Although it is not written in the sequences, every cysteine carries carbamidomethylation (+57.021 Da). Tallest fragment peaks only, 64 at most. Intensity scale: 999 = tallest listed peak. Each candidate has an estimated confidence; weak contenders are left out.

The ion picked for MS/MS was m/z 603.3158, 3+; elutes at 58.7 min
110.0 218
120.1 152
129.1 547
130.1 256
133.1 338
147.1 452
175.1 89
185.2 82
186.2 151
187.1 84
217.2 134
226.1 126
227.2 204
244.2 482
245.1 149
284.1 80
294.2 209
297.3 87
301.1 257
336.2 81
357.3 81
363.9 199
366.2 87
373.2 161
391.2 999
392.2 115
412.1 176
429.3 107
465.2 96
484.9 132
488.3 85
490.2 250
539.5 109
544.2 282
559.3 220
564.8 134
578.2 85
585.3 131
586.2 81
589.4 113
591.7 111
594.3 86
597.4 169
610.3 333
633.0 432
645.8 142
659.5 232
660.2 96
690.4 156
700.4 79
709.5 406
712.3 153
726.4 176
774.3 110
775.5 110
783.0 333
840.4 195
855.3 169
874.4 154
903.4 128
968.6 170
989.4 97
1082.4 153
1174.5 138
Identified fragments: y1 +K at 147.1 | y2 +F at 294.2 | y3 +P at 391.2 | y4 +V at 490.2 | y5 +V at 589.4 | y6 +H at 726.4 | y6^2+ at 363.9 | y7 +E at 855.3 | y8 +L at 968.6 | y8^2+ at 484.9 | y11^2+ +PAQ at 633.0 | y12^2+ +D at 690.4 | y14^2+ +GK at 783.0 | b2 +DQ at 244.2 | b3 +G at 301.1 | b4 +K at 429.3 | b5 +D at 544.2 | b7 +PA at 712.3 | b8 +Q at 840.4 | b10 +LE at 1082.4 | b11^2+ +H at 610.3 | b12^2+ +V at 660.2 | b13^2+ +V at 709.5 | y1-H2O at 129.1 | y3-H2O at 373.2 | b2-H2O at 226.1 | b3-NH3 at 284.1 | b13-H2O^2+ at 700.4 | p-H2O^3+ at 597.4 | Imm-H at 110.0 | Imm-F at 120.1 | y3 M+1 at 392.2
Candidate: DQGKDPAQLEHVVPFK (0.99)
Modified residues: none
Calculated monoisotopic mass: 1806.9264 Da
Error: -0.5 ppm
Backbone bonds with an ion: 13 of 15
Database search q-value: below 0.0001
Measured neutral mass: 1806.926 Da
Order taken from the database: D1-Q2, P6-A7

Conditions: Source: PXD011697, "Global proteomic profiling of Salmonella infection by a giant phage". The biological material was derived from Salmonella phage SPN3US. Recorded for this sample: material: cells; medium: M9CA medium with glucose. For digestion, trypsin was used. The spectra were recorded on Orbitrap Fusion Lumos. Expect fragment mass errors of up to 0.5 m/z.